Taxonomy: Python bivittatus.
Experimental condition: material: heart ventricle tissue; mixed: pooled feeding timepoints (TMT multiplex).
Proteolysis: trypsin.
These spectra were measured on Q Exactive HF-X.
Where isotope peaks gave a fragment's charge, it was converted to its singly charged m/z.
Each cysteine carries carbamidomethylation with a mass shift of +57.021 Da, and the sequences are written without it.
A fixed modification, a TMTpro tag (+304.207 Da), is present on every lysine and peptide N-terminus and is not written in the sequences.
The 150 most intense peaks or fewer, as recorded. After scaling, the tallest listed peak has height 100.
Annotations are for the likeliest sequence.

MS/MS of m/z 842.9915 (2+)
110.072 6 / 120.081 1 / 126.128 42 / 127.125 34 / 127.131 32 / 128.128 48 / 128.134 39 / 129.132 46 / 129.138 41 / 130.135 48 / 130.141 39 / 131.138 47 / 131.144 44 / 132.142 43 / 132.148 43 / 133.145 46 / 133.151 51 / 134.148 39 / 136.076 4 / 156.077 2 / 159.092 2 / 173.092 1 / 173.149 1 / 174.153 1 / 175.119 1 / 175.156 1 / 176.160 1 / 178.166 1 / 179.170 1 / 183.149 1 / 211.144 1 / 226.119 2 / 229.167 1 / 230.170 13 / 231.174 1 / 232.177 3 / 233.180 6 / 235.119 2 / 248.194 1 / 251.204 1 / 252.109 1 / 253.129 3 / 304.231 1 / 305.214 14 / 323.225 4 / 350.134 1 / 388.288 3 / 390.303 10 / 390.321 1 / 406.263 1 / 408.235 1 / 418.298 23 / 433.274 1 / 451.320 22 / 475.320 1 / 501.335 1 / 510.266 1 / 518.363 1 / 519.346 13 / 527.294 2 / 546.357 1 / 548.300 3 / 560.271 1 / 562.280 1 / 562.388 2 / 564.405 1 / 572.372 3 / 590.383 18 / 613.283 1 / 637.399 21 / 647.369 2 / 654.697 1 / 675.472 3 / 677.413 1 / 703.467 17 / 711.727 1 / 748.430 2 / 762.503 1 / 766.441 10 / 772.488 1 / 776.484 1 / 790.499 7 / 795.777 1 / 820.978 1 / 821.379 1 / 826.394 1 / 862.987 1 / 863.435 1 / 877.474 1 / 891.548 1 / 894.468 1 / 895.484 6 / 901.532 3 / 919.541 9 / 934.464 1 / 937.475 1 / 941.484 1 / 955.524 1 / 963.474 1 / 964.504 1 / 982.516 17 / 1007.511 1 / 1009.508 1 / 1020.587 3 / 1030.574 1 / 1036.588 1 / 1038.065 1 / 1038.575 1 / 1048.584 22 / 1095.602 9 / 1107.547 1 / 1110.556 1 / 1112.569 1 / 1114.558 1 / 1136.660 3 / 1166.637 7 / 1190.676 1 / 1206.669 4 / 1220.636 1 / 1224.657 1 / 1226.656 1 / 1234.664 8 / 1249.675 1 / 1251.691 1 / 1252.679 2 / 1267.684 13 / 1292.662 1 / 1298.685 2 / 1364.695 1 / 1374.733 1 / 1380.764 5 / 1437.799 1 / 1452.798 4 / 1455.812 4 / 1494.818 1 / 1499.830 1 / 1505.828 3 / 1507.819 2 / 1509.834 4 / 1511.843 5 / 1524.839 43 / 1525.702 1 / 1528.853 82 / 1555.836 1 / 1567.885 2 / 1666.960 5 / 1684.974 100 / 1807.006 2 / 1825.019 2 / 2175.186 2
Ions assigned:
1684.97 parent+
133.15 reporter ion
128.13 reporter ion
130.14 reporter ion
131.14 reporter ion
133.15 reporter ion
129.13 reporter ion
131.14 reporter ion
132.15 reporter ion
132.14 reporter ion
126.13 reporter ion
129.14 reporter ion
128.13 reporter ion
130.14 reporter ion
134.15 reporter ion
127.13 reporter ion
127.13 reporter ion
418.30 b1+
451.32 y1+
1048.58 b7+
637.40 y2+
590.38 b3+
703.47 b4+
982.52 y5+
305.21 intact tag
519.35 b2+
1267.68 y8+
390.30 a1+
766.44 y3+
919.54 b6+
1095.60 y6+
1234.66 b8+
1166.64 y7+
790.50 b5+
895.48 y4+
1206.67 a8+
901.53 b6-H2O+
548.30 y6++
675.47 a4+
1020.59 a7+
572.37 b3-H2O+
562.39 a3+
748.43 y3-H2O+
159.09 W immonium
964.50 y5-H2O+
501.34 b2-H2O+
772.49 b5-H2O+
877.47 y4-H2O+
1249.68 y8-H2O+
1030.57 b7-H2O+
891.55 a6+
173.09 int(TA)
762.50 a5+
ID: LTALSEEWK, 0.99
Precursor error: -0.5 ppm | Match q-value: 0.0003 | Species: Python bivittatus | Precursor neutral mass: 1683.968 Da | Residues the ladder does not order: none